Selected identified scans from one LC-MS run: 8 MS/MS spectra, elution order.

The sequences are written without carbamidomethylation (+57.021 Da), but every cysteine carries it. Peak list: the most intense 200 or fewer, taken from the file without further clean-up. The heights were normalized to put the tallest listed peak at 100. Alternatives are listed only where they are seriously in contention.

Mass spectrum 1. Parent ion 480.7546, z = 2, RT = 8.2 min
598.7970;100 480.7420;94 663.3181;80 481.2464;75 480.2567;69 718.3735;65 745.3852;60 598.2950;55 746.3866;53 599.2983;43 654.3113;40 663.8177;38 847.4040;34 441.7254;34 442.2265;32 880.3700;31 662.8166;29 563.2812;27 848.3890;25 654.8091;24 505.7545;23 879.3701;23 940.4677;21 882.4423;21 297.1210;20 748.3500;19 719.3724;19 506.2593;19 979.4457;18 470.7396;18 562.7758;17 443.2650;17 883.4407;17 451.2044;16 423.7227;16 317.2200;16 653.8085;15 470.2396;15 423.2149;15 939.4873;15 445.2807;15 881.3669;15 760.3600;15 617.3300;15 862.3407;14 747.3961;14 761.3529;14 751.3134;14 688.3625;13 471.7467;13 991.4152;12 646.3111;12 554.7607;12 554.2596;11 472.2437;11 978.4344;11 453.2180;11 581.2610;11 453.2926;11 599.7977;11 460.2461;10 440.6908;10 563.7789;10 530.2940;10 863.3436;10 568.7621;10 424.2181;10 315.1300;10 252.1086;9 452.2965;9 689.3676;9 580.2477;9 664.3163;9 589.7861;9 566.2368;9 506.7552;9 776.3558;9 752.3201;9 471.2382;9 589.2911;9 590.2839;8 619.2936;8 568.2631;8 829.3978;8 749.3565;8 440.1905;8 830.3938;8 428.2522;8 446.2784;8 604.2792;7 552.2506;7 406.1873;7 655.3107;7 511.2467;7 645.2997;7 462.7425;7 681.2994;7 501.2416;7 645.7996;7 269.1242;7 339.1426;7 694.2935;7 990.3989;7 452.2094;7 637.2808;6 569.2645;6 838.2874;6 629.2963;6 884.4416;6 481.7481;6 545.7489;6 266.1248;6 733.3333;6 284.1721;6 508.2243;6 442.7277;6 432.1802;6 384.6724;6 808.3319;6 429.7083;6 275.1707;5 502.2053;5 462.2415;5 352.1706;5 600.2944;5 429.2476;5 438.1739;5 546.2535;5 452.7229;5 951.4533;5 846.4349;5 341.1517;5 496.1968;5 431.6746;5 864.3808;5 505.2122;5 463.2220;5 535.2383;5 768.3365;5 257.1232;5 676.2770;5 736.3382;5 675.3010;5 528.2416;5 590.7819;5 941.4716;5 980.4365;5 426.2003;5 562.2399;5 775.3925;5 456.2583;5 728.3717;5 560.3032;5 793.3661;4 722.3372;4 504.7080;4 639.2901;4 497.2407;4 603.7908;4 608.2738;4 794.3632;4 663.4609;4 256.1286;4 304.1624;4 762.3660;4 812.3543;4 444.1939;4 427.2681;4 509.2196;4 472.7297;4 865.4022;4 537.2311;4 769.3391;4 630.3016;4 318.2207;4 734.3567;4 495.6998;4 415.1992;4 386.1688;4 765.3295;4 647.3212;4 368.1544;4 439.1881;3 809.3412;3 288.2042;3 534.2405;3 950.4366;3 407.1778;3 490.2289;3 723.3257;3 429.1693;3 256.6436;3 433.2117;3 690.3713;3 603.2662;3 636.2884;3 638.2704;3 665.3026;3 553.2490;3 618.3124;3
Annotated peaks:
y3	275.1707
y5	443.2650
y6	530.2940
y7	617.3300
y8	718.3735
y9	847.4040
y6-18(2+)	256.6436
y9-18	829.3978
y9-18(2+)	415.1992
y8 isotope	719.3724
y9-18 isotope	830.3938
Sequence: LETSSPAAGK
Assignment confidence: 90%
Precursor error: +2.4 ppm
Source protein: Transporter (MXAN_6785, Q1CXH1)
Probable co-eluting peptide: IEANAGHGGADQVAK (3+, m/z 479.91): y3 317.2200, y4 445.2807, y5 560.3032, y7 688.3625, y8 745.3852, y9 882.4423

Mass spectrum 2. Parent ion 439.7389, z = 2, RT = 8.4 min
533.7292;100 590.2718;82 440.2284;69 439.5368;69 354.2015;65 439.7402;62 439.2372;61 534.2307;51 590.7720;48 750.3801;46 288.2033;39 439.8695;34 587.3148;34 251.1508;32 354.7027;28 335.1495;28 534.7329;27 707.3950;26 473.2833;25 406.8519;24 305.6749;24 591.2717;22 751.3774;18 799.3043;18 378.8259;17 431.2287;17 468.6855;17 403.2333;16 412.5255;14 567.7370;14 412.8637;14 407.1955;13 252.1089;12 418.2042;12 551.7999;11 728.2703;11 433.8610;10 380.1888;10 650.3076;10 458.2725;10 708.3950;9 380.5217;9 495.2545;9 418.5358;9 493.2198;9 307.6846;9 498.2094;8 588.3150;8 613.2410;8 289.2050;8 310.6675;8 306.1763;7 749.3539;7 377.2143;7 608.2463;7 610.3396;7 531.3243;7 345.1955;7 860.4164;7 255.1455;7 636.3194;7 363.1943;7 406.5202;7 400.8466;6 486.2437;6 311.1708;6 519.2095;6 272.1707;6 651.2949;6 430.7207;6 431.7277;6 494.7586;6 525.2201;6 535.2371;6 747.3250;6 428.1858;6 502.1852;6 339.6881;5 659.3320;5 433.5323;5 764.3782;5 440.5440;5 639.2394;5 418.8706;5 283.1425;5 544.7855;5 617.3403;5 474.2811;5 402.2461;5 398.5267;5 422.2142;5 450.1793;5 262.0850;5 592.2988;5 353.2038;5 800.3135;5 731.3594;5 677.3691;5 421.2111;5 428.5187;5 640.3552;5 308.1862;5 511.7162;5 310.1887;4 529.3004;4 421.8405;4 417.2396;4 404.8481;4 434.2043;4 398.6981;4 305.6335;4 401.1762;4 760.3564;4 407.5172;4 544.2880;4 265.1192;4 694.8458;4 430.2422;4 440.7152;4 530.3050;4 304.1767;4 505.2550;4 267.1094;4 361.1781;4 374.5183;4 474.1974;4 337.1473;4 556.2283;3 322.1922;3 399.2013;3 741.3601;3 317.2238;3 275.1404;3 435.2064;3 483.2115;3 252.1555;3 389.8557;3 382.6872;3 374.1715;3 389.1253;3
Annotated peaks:
y2	272.1707
y4	458.2725
y5	587.3148
y6	750.3801
b3	421.2111
y2-17	255.1455
b2-17	275.1404
p-17(2+)	431.2287
p(2+)	439.7402
p-17(2+) isotope	431.7277
y5 isotope	588.3150
y6 isotope	751.3774
Sequence: KYESVPR
Assignment confidence: 90%
Precursor error: -2.9 ppm
Source protein: histidine kinase (HNV28_20135, A0A7Y4MSK7)
Probable co-eluting peptide: GGAPTHADYDCR (3+, m/z 440.52): b4 283.1425, y2 335.1495, y3 450.1793, y4 613.2410, y5 728.2703, y6 799.3043

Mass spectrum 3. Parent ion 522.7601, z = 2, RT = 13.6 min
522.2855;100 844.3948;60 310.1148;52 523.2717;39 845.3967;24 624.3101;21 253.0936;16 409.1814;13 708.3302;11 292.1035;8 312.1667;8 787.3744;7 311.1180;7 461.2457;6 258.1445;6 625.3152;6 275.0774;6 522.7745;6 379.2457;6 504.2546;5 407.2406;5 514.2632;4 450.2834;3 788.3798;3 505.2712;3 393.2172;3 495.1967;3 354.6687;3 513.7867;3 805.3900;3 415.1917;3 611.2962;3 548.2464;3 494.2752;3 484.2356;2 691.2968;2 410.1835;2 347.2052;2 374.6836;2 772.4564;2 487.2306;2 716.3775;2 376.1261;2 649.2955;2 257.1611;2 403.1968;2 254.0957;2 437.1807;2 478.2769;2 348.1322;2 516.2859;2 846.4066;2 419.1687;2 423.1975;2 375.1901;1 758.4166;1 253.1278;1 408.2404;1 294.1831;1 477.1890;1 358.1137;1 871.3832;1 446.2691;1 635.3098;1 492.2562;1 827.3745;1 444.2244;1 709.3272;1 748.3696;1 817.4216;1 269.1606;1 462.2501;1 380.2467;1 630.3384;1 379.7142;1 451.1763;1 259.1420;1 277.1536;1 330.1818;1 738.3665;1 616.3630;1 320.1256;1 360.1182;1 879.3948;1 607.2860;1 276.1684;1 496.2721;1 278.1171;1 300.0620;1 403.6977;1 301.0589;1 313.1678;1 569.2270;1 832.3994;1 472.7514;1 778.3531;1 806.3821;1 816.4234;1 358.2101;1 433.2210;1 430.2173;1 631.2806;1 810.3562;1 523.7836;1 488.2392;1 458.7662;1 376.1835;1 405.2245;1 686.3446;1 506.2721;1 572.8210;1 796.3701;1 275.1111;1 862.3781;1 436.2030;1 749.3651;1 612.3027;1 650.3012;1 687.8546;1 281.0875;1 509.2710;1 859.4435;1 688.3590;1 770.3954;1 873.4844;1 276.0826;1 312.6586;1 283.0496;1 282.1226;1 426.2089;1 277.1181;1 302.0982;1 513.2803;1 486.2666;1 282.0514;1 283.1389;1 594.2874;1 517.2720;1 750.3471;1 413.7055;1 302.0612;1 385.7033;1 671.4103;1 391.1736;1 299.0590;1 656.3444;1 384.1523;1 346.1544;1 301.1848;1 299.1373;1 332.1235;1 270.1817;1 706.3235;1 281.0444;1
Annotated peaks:
y2	276.1684
y3	347.2052
y4	461.2457
y5	624.3101
y5(2+)	312.6586
y6	787.3744
y7	844.3948
b3	258.1445
y2-17	259.1420
y3-17	330.1818
y4-17	444.2244
y5-17	607.2860
y7-17	827.3745
b4-18	403.1968
internal-GYY	384.1523
y4 isotope	462.2501
y5 isotope	625.3152
y6 isotope	788.3798
y7 isotope	845.3967
y7 2nd isotope	846.4066
Sequence: SLGYYNATR
Assignment confidence: 99%
Precursor error: +1.9 ppm
Source protein: DNA-directed RNA polymerase subunit beta' (rpoC, Q1D7U2)

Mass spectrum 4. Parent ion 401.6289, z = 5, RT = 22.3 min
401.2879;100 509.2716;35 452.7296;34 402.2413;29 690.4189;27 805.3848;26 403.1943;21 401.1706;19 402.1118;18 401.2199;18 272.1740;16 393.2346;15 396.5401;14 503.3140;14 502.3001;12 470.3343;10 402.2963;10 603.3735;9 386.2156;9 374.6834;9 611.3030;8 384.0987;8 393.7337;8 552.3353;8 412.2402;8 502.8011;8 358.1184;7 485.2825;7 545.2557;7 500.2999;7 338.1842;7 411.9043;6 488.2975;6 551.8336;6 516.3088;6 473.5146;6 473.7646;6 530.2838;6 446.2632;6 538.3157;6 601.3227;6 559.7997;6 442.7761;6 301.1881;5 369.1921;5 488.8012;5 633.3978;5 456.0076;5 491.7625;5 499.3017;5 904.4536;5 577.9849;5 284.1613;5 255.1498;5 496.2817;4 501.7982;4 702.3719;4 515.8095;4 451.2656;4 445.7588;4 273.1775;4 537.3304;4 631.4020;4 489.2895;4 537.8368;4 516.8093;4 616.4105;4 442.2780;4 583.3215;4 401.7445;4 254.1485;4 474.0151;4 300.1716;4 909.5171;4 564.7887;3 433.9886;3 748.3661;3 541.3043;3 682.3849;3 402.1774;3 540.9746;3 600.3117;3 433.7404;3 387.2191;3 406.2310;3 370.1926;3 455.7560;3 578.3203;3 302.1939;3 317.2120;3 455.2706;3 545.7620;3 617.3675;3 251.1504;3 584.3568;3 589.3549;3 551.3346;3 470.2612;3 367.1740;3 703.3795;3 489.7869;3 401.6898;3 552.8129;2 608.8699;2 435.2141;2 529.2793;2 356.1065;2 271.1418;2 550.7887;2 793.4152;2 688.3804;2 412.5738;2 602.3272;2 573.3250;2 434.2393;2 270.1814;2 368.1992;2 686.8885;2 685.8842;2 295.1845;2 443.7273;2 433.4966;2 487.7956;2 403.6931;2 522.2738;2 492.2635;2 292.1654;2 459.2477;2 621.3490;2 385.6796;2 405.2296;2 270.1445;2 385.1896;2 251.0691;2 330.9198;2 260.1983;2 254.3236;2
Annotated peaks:
y3	317.2120
y4	446.2632
y5	583.3215
y5(2+)	292.1654
y6	682.3849
y8	909.5171
y8(2+)	455.2706
y11(3+)	411.9043
y12(2+)	685.8842
y14(3+)	540.9746
b7(2+)	386.2156
b9(2+)	491.7625
y7-17	793.4152
y11(3+) isotope	412.2402
y11(3+) 2nd isotope	412.5738
b9(2+) isotope	492.2635
y14(3+) isotope	541.3043
Sequence: IAAQLHHPNIVQVHELGK
Assignment confidence: 90%
Precursor error: +0.8 ppm
Probable co-eluting peptide: STLVGHDTFTK (3+, m/z 402.54): y4 496.2817, y5 611.3030, y6 748.3661, y7 805.3848, y8 904.4536

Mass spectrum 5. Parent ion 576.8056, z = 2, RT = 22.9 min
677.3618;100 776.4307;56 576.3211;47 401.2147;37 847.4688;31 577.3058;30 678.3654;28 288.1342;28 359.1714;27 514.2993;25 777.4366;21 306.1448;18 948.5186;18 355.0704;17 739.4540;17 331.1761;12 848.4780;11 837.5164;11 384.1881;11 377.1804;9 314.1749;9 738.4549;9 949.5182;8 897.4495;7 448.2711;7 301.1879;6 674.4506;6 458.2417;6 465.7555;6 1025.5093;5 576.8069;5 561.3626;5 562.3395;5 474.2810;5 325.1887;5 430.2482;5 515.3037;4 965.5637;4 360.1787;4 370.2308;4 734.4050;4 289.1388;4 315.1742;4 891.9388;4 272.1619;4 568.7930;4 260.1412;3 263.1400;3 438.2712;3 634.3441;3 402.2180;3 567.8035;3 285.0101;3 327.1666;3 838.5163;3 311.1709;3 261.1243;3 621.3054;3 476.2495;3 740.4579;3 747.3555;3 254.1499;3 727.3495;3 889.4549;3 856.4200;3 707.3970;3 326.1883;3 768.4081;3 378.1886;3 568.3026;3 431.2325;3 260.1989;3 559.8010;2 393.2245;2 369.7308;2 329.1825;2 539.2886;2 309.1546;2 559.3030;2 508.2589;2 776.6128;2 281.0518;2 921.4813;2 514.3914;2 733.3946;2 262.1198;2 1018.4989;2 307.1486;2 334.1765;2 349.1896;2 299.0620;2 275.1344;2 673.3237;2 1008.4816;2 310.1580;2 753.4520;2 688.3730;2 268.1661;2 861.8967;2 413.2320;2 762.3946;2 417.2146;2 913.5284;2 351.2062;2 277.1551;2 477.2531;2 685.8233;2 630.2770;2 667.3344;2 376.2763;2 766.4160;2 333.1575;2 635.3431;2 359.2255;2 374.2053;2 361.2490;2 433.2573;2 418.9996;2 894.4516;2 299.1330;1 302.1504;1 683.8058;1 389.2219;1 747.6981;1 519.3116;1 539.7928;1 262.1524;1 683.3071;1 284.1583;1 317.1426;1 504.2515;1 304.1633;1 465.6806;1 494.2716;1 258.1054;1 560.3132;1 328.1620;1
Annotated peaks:
y2	304.1633
y3	401.2147
y4	514.2993
y5	677.3618
y6	776.4307
y7	847.4688
y8	948.5186
b3	306.1448
b4	377.1804
b5	476.2495
y3-17	384.1881
y8-18(2+)	465.7555
y9-18(2+)	539.2886
b3-18	288.1342
b4-18	359.1714
b5-18	458.2417
b6-18	621.3054
a4	349.1896
p-18(2+)	567.8035
p(2+)	576.8069
internal-TAV-18	254.1499
internal-VY	263.1400
internal-TAV	272.1619
internal-YI	277.1551
internal-AVY	334.1765
internal-YIP	374.2053
b3-18 isotope	289.1388
b3 isotope	307.1486
y3 isotope	402.2180
b5 isotope	477.2531
y4 isotope	515.3037
y9-18(2+) isotope	539.7928
p-18(2+) isotope	568.3026
y5 isotope	678.3654
y6 isotope	777.4366
y7 isotope	848.4780
y8 isotope	949.5182
Sequence: GFTAVYIPER
Assignment confidence: 99%
Precursor error: -0.7 ppm
Source protein: Luciferase-like monooxygenase family protein (MXAN_3937, Q1D5F6)
Probable co-eluting peptide: KQEFLDFAR (2+, m/z 577.30): y3 393.2245, y6 768.4081, y7 897.4495, y8 1025.5093

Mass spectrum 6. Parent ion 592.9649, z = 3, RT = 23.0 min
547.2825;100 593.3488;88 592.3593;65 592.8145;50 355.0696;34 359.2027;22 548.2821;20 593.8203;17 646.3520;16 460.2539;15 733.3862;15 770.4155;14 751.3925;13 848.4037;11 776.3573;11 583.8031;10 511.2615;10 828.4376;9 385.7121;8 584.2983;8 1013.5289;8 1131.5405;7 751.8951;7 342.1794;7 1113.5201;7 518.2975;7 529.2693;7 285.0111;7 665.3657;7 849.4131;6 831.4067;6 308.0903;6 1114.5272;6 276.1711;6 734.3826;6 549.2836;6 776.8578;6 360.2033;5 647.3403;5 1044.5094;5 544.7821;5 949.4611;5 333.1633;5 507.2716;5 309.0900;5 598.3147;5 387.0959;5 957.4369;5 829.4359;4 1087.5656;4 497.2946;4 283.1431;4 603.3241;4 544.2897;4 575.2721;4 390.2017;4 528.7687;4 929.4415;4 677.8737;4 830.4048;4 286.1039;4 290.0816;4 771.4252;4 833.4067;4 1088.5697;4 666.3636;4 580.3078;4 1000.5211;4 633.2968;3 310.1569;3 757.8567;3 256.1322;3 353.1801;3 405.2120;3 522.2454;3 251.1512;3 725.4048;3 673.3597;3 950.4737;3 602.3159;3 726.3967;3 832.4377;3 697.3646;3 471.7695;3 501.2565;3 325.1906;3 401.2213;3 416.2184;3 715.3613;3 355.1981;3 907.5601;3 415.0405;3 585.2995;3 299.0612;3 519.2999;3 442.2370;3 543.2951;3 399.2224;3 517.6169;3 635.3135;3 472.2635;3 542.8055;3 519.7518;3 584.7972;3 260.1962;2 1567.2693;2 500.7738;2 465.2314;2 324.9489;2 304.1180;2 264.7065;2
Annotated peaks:
y3	359.2027
y4	460.2539
y5	547.2825
y6	646.3520
y7	733.3862
y8	848.4037
y9	949.4611
b2	276.1711
b3	405.2120
b4	518.2975
b5	665.3657
b6	828.4376
b8	1044.5094
b9	1131.5405
y3-17	342.1794
y4-18	442.2370
y5-18	529.2693
y7-18	715.3613
y8-18	830.4048
b9-18	1113.5201
internal-ELF	390.2017
y3 isotope	360.2033
b4 isotope	519.2999
y5 isotope	548.2821
y5 2nd isotope	549.2836
b5 isotope	666.3636
b6 isotope	829.4359
y8 isotope	849.4131
b9-18 isotope	1114.5272
Sequence: FKELFYTDSVSTPSR
Assignment confidence: 99%
Precursor error: -0.1 ppm

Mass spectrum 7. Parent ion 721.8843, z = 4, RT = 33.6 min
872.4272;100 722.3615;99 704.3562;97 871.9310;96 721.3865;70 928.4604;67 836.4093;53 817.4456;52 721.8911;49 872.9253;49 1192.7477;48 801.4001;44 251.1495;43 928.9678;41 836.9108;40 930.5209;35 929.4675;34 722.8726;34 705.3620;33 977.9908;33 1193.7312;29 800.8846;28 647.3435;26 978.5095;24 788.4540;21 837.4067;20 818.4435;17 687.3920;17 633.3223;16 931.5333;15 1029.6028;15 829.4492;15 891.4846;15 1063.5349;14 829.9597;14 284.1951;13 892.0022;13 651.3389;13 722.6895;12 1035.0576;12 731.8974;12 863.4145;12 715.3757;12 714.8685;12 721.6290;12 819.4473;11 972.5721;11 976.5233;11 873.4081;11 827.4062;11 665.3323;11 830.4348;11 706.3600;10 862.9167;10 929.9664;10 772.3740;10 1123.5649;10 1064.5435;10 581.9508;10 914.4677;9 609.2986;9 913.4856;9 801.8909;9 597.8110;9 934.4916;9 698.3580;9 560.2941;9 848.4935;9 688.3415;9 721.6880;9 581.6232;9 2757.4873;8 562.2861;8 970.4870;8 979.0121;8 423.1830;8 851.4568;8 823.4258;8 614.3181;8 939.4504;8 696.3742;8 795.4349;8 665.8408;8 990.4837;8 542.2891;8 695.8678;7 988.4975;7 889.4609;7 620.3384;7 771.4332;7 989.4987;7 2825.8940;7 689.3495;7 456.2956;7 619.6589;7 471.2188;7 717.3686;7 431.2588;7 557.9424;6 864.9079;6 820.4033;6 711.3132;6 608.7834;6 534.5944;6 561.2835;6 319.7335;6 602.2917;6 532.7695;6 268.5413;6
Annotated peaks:
y4	431.2588
y5	560.2941
y6	647.3435
y7	704.3562
y8	817.4456
y9	930.5209
y10	1029.6028
b6	717.3686
b12(2+)	608.7834
b13(2+)	665.3323
b14(2+)	714.8685
b15(2+)	772.3740
b16(2+)	800.8846
b17(2+)	836.4093
b17(3+)	557.9424
b18(2+)	871.9310
b18(3+)	581.6232
b19(2+)	928.4604
b20(2+)	977.9908
b28(3+)	913.4856
y5-18	542.2891
b17-18(2+)	827.4062
b18-18(2+)	862.9167
b18-17(2+)	863.4145
internal-ALV	284.1951
y7 isotope	705.3620
y7 2nd isotope	706.3600
b14(2+) isotope	715.3757
y8 isotope	818.4435
y8 2nd isotope	819.4473
b17(2+) isotope	836.9108
b17(2+) 2nd isotope	837.4067
b18(2+) isotope	872.4272
b18(2+) 2nd isotope	872.9253
b19(2+) isotope	928.9678
b19(2+) 2nd isotope	929.4675
b19(2+) 3rd isotope	929.9664
Sequence: IEHVHTPGNSSGIVDGAALVLIGSEQVGK
Assignment confidence: 98%
Precursor error: -0.3 ppm

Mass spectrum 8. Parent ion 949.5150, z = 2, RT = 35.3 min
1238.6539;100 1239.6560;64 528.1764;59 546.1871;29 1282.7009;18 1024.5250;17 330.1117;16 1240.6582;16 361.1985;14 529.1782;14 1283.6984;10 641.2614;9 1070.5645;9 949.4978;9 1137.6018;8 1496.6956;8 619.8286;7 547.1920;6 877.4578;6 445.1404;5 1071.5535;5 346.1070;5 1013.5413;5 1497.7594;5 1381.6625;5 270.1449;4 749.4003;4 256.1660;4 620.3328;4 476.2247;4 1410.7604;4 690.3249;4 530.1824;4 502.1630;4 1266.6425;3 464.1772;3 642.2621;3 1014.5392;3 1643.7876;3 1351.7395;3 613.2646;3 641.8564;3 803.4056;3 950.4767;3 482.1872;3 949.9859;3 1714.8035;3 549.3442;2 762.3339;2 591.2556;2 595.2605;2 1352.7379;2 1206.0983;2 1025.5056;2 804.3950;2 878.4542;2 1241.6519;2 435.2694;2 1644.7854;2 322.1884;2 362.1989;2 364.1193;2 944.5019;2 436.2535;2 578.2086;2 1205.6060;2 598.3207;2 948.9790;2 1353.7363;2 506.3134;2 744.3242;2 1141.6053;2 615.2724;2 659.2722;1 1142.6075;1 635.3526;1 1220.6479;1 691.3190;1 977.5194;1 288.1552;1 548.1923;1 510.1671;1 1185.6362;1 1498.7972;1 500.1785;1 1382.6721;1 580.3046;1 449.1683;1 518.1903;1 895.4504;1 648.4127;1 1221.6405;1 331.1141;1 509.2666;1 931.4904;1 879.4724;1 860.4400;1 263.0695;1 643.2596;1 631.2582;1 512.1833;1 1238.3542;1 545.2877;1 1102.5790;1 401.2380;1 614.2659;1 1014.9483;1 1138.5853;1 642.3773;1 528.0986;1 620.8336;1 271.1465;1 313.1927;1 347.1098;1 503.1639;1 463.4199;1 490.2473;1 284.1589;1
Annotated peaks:
y8	944.5019
y11	1185.6362
y12	1282.7009
y12(2+)	641.8564
y14	1410.7604
y15(2+)	749.4003
b3	288.1552
b4	401.2380
b6	545.2877
b3-18	270.1449
b7-18	598.3207
b3-18 isotope	271.1465
y12 isotope	1283.6984
Sequence: STVLSGAPGALEDIAQQLK
Assignment confidence: 90%
Precursor error: -0.1 ppm
Source protein: Polyketide synthase (B5BQD0)
Probable co-eluting peptide: LAAFDDEIFQNEALFR (2+, m/z 949.97): b3 256.1660, y2 322.1884, y3 435.2694, y5 635.3526, b7 762.3339, y7 877.4578, y8 1024.5250, y9 1137.6018, y10 1266.6425, y12 1496.6956, y14 1714.8035

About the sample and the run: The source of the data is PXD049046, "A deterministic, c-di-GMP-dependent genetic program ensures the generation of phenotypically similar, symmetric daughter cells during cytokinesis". Biological source: Myxococcus xanthus. Cells with biotin 100 µM and cephalexin 35 µg/ml for 4 h; RIPA lysis, streptavidin bead enrichment, on-bead trypsin digest, C18 desalting; nanoLC C18 40 min gradient, Orbitrap Exploris 480, data-dependent acquisition. Sample details: material: cells; treatment: biotin 100 µM and cephalexin 35 µg/ml; time: 4 h; medium: 1% CTT liquid medium; extract: streptavidin enrichment of biotinylated proteins, on-bead tryptic digest. Cleavage enzyme: trypsin. Instrument used: Orbitrap Exploris 480. Fragmentation used: HCD.